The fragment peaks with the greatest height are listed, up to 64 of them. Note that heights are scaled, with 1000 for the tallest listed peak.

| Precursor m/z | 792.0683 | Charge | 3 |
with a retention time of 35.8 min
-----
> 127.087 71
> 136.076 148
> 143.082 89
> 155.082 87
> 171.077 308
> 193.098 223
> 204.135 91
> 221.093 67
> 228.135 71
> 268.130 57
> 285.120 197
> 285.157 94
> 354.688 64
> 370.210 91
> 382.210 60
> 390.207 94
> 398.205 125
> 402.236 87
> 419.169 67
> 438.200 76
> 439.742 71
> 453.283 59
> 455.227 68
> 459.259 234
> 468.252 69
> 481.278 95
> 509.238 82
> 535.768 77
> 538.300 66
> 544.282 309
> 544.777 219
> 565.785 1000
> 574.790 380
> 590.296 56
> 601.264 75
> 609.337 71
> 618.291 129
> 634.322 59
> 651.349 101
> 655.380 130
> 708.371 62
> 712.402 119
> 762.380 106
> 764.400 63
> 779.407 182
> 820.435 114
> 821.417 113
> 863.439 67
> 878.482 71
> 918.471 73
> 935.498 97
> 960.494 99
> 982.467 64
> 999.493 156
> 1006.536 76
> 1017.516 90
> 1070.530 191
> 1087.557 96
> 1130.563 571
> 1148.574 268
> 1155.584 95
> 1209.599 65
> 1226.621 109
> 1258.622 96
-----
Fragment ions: no assignments
Peptide matches: unassigned
Neutral mass: 2373.183 Da

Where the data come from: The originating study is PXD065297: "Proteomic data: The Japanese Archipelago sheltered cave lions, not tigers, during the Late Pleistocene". Recorded for this sample: organism: Panthera leo; material: bone; setting: modern museum specimen; extract: ammonium bicarbonate extraction, trypsin digestion. The digest was prepared with trypsin. How were the spectra acquired? On Orbitrap Exploris 480, using HCD.